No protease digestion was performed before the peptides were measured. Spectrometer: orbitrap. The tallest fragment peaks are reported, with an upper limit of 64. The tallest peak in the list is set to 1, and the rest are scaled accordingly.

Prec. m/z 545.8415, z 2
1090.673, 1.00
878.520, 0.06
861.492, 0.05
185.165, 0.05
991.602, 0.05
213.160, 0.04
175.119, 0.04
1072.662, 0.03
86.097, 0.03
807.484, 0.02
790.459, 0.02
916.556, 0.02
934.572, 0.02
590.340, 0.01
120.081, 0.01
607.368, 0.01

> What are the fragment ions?
y1 +R (175.119), y4 +IYR (607.368), y6 +SL (807.484), y7 +A (878.520), y8 +L (991.602), b2 +VL (213.160), b8 (916.556), y4-NH3 (590.340), y6-NH3 (790.459), y7-NH3 (861.492), a2 (185.165), parent (1090.673), imm L/I (86.097)

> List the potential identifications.
1. VLASLIYRR 99%

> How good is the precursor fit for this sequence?
The error is +2.4 ppm, given a calculated m/z of 545.8402.